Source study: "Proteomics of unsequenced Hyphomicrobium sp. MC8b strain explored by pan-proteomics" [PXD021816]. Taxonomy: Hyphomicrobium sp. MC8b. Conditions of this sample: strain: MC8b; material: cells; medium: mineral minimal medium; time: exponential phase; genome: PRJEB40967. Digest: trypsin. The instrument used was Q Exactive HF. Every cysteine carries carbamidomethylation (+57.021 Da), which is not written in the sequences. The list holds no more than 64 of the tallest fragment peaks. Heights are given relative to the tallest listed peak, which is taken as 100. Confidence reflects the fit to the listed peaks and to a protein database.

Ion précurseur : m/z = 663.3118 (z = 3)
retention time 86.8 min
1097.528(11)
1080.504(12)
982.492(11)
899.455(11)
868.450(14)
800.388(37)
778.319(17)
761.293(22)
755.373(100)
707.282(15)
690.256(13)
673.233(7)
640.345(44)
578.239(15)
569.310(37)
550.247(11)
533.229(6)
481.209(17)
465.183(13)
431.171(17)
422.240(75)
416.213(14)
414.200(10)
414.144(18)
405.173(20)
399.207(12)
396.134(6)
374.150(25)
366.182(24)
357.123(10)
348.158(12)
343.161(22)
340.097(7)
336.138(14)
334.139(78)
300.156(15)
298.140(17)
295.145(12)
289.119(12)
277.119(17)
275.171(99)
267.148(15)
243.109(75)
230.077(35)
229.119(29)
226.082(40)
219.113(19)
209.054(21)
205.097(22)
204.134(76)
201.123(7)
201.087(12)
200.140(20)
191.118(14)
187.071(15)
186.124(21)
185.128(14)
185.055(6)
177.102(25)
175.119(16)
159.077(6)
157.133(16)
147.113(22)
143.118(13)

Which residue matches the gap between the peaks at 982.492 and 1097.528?
The difference is 115.036, which corresponds to aspartate (D), residue mass 115.027.

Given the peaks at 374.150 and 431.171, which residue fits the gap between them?
Gap: 57.021 | Match: glycine (G) | Residue mass: 57.021

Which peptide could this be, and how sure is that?
#1 NQMGFEALDNIDAFFAGK, near certain

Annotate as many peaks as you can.
147.113 = y1 | 204.134 = y2 | 275.171 = y3 | 422.240 = y4 | 569.310 = y5 | 640.345 = y6 | 755.373 = y7 | 868.450 = y8 | 982.492 = y9 | 1097.528 = y10 | 243.109 = b2 | 374.150 = b3 | 431.171 = b4 | 578.239 = b5 | 707.282 = b6 | 778.319 = b7 | 186.124 = y2-H2O | 1080.504 = y10-NH3 | 226.082 = b2-NH3 | 357.123 = b3-NH3 | 414.144 = b4-NH3 | 690.256 = b6-NH3 | 761.293 = b7-NH3 | 550.247 = a5 | 157.133 = internal AL-CO | 159.077 = internal DA-CO | 177.102 = internal GF-CO | 185.128 = internal AL | 187.071 = internal DA | 191.118 = internal AF-CO | 201.087 = internal EA | 201.123 = internal LD-CO | 205.097 = internal GF | 219.113 = internal AF | 229.119 = internal LD | 230.077 = internal DN | 267.148 = internal FF-CO | 277.119 = internal FE | 295.145 = internal FF | 300.156 = internal ALD | 334.139 = internal GFE | 336.138 = internal MGF | 343.161 = internal LDN | 348.158 = internal FEA | 366.182 = internal AFF | 414.200 = internal ALDN | 465.183 = internal MGFE | 481.209 = internal DAFF

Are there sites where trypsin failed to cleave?
No, none.

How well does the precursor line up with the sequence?
The m/z should be 663.3121 in theory, so the error is -0.5 ppm.